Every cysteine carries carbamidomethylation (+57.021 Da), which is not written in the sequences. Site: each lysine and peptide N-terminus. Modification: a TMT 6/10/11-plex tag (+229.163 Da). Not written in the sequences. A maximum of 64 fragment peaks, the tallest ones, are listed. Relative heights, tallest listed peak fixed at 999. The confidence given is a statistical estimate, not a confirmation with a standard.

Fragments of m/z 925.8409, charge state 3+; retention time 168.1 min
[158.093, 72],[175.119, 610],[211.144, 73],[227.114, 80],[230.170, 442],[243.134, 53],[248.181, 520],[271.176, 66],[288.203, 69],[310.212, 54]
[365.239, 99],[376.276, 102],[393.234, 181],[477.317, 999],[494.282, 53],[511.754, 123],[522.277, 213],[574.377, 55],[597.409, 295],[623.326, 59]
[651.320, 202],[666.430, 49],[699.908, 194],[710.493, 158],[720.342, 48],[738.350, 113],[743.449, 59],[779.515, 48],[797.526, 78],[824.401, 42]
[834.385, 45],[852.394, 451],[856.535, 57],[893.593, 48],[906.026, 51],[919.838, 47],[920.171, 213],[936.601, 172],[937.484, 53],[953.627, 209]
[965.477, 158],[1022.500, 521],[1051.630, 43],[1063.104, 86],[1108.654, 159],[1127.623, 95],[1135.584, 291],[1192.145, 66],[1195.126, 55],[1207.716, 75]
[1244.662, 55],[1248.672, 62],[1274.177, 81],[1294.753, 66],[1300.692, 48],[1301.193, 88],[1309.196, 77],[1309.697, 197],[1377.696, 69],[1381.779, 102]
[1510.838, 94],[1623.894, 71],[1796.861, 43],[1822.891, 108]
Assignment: YEESNLGLLESSVGDSRLPLVLR - 99%
Calculated monoisotopic mass: 2774.5017 Da | Explained intensity: 80% | Cleavages seen: 16 of 22 | From protein: Actin-histidine N-methyltransferase (SETD3, Q86TU7) | Position in protein: 502-524 | Measured neutral mass: 2774.501 Da | Stretches of unproven order: S11-D15, S16-R17, P19-L20
Peak labels:
158.09: y(1)-NH3
175.12: y(1)
211.14: int(LP)
230.17: cleaved tag
243.13: int(LE)
271.18: y(2)-NH3
288.20: y(2)
310.21: int(PLV)
365.24: a(1)
393.23: b(1)
477.32: y(8)(2+)
494.28: a(2)
522.28: b(2)
597.41: y(5)
623.33: a(3)
651.32: b(3)
699.91: y(13)(2+)
710.49: y(6)
720.34: b(4)-H2O
738.35: b(4)
824.40: a(5)
834.39: b(5)-H2O
852.39: b(5)
906.03: y(17)(2+)
919.84: p-H2O(3+)
920.17: p-NH3(3+)
936.60: y(8)-NH3
937.48: a(6)
953.63: y(8)
965.48: b(6)
1022.50: b(7)
1051.63: y(9)-NH3
1063.10: y(20)(2+)
1108.65: y(10)-NH3
1127.62: y(21)(2+)
1135.58: b(8)
1192.15: y(22)(2+)
1195.13: b(20)(2+)
1207.72: y(11)-NH3
1244.66: b(21)(2+)
1248.67: b(9)
1294.75: y(12)-NH3
1301.19: b(22)(2+)
1381.78: y(13)-NH3
1623.89: y(15)-NH3
1822.89: b(15)

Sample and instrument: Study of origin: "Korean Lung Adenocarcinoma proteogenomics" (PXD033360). The sample originates from Homo sapiens. Experimental condition: material: lung tissue; clinical group: never-smoker lung adenocarcinoma without EGFR or ALK alteration; extract: tryptic peptides, high-pH reversed-phase fraction, global proteome; fraction: 15. Proteolysis was carried out with trypsin. Run on Q Exactive, fragmented with HCD.